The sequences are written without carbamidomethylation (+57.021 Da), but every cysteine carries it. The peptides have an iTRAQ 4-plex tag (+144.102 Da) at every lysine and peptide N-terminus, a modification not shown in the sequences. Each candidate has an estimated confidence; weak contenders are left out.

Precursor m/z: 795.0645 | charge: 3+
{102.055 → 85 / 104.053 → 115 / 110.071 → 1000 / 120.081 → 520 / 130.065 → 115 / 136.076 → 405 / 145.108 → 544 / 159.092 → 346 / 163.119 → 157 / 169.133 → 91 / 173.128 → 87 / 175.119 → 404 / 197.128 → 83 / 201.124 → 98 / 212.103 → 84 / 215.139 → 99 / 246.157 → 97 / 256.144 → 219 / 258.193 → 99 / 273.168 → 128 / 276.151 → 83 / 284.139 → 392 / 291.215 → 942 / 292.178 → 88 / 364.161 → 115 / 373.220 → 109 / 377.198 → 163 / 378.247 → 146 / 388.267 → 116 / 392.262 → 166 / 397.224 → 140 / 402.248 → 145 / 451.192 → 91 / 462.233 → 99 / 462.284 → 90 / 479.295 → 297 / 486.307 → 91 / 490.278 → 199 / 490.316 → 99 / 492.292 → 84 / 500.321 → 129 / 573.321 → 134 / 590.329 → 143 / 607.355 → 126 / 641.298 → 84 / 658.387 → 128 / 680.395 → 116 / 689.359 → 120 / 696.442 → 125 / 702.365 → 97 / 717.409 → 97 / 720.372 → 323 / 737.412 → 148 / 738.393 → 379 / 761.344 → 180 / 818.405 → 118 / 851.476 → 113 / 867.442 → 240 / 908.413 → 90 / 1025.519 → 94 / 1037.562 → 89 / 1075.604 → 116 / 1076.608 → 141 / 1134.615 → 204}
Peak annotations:
291.215  y1 +K
392.262  y2 +T
479.295  y3 +S
607.355  y4 +Q
738.393  y5 +M
851.476  y6 +I
1037.562  y7 +W
1134.615  y8 +P
276.151  b1 +M
377.198  b2 +T
490.278  b3 +I
720.372  b5 +TE
867.442  b6 +F
590.329  y4-17
573.321  b4-18
702.365  b5-18
462.284  a3
197.128  int TI-18
215.139  int TI
256.144  int PW-28
284.139  int PW
397.224  int PWI
102.055  immonium E
104.053  immonium M
110.071  immonium H
120.081  immonium F
159.092  immonium W
145.108  whole tag
Proposed peptide: MTITEFMNHPWIMQSTK (99%)
Modified residues: only the fixed ones
Explained intensity: 61%
Source protein: MAP kinase-activated protein kinase 2 (Mapkapk2, P49138)
Taxon: Mus musculus
Order taken from the database: T4-E5, M7-H9

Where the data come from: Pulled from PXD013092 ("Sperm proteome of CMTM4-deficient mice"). Sample from Mus musculus. Experimental condition: material: sperm; itraq mix: Cmtm4 knockout and wild type. Proteins were digested with trypsin. The instrument in this experiment was Q Exactive.